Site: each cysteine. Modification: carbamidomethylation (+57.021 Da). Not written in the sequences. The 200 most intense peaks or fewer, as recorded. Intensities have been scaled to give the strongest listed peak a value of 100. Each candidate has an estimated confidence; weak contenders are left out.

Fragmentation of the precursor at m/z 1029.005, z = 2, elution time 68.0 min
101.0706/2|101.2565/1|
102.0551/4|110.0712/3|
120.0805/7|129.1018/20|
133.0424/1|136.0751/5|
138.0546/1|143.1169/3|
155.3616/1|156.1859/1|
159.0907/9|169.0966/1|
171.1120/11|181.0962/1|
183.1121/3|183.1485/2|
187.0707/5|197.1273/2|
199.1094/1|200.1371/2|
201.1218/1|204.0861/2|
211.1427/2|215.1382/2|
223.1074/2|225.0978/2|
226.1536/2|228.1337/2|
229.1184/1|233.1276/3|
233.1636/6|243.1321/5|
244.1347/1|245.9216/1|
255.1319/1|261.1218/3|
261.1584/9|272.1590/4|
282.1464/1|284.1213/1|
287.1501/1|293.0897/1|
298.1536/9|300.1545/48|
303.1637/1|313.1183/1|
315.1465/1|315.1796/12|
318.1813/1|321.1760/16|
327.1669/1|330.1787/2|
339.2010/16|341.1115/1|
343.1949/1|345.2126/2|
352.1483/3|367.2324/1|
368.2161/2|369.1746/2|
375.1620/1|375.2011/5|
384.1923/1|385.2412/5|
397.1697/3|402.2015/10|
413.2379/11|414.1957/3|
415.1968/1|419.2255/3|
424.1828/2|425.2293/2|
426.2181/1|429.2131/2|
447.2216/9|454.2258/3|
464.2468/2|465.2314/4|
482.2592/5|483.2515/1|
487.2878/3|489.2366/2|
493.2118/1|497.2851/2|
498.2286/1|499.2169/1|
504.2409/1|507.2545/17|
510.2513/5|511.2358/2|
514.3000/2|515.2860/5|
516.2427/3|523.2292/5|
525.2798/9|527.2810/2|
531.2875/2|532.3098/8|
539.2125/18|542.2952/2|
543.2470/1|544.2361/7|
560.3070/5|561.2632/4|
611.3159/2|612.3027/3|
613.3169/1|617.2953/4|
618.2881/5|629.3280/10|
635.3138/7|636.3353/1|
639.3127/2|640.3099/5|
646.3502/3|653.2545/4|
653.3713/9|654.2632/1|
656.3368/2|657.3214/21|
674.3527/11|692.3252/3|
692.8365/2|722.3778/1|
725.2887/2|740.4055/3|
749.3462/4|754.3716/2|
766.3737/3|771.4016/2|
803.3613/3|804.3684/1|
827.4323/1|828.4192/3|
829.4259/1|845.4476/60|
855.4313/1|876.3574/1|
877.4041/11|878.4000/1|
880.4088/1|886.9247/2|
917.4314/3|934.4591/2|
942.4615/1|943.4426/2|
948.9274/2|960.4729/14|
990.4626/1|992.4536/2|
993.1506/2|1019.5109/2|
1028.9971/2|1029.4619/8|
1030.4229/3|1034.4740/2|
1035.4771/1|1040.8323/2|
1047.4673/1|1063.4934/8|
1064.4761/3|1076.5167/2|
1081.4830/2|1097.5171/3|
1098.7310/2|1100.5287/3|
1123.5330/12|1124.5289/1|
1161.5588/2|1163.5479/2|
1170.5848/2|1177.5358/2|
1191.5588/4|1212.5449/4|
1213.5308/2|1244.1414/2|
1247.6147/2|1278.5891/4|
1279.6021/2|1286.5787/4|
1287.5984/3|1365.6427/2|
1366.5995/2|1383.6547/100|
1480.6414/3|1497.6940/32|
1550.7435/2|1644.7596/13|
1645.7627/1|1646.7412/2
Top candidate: LGELFNPYYDPLQWKSS (prob. 0.99)
Molecular formula: C98H137N21O28 | Calculated mass: 2055.9942 Da | Explained intensity: 67% | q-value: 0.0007 | Precursor neutral mass: 2055.995 Da
Marked peaks: 1383.65 is y11 | 845.45 is y7 | 300.15 is b3 | 1497.69 is y12 | 657.32 is b6-NH3 | 539.21 is int. PYYD | 507.25 is y4 | 339.20 is int. PLQ | 321.18 is y3 | 960.47 is y8 | 1644.76 is y13 | 1123.53 is y9 | 315.18 is int. WK | 171.11 is b2 | 413.24 is b4 | 674.35 is b6 | 653.37 is int. PLQWK | 159.09 is imm(W) | 525.28 is int. PLQW | 261.16 is int. LF | 447.22 is int. GELF | 532.31 is a5 | 120.08 is imm(F) | 635.31 is y5 | 233.16 is int. LF-CO | 618.29 is y5-NH3 | 385.24 is a4 | 375.20 is int. LFN | 136.08 is imm(Y) | 187.07 is int. GE | 560.31 is b5 | 243.13 is int. EL | 1212.54 is b10 | 102.06 is imm(E) | 617.30 is y5-H2O | 749.35 is y12++ | 272.16 is a3 | 646.35 is a6 | 261.12 is int. PY | 692.33 is y11++ | 454.23 is int. DPLQ | 233.13 is int. PY-CO | 143.12 is a2 | 740.41 is int. PLQWKS | 828.42 is y7-NH3 | 1097.52 is b9 | 917.43 is b8-NH3 | 183.15 is int. PL-CO | 934.46 is b8 | 1550.74 is b13 | 215.14 is int. EL-CO | 542.30 is b5-H2O | 1029.00 is precursor++ | 1365.64 is y11-H2O | 771.40 is b7 | 211.14 is int. PL | 754.37 is b7-NH3 | 424.18 is int. PYY | 101.07 is imm(Q) | 656.34 is b6-H2O | 489.24 is y4-H2O | 943.44 is y8-NH3 | 942.46 is y8-H2O | 827.43 is y7-H2O | 504.24 is int. ELFN | 287.15 is int. QW-CO | 375.16 is int. NPY | 1645.76 is y13 13C | 282.15 is b3-H2O | 315.15 is int. QW | 303.16 is y3-H2O | 829.43 is y7-NH3 13C | 244.13 is int. EL 13C | 1124.53 is y9 13C

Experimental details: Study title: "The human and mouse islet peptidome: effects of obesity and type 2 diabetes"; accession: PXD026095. The study covers Homo sapiens and Mus musculus. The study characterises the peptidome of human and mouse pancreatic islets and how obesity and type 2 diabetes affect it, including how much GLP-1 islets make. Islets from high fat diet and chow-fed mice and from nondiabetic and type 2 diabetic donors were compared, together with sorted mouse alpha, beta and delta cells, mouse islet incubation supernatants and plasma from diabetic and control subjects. The peptides were measured without protease digestion. Source instrument: Q Exactive.